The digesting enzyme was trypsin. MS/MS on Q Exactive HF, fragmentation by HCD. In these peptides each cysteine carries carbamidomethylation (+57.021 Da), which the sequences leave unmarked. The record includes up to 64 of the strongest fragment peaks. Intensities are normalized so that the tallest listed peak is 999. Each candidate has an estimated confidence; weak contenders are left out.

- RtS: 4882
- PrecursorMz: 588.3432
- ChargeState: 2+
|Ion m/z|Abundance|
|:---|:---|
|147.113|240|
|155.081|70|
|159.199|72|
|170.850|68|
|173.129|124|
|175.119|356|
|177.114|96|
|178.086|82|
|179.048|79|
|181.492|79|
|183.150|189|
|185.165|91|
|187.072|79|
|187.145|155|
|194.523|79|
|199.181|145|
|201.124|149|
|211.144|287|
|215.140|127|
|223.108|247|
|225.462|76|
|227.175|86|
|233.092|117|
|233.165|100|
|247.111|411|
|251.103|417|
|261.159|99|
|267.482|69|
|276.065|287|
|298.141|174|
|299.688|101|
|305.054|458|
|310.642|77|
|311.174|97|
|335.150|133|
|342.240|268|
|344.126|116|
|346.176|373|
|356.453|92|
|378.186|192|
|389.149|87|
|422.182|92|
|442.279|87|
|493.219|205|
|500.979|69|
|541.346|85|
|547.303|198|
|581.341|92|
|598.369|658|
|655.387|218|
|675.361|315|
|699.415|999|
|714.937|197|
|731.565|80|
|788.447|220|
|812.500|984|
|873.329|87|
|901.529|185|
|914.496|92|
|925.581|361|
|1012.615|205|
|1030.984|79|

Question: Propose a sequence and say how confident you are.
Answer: YSIITPNVLR
Conf.: firm, 99%

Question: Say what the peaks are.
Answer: 175.119 = y1+, 598.369 = y5+, 299.688 = y5++, 699.415 = y6+, 812.500 = y7+, 925.581 = y8+, 1012.615 = y9+, 251.103 = b2+, 581.341 = y5-NH3+, 233.092 = b2-H2O+, 346.176 = b3-H2O+, 223.108 = a2+, 173.129 = int(SI-CO), 187.145 = int(IT-CO), 199.181 = int(II-CO), 201.124 = int(SI), 215.140 = int(IT), 227.175 = int(II), 311.174 = int(PNV)

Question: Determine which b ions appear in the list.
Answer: b2.

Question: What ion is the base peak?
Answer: At m/z 699.415: y6+, corresponding to the last 6 residues (TPNVLR), charge 1+.

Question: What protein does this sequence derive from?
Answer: Complement C3 (C3, P01027), residues 28 to 37.

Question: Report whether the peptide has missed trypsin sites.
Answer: There are none.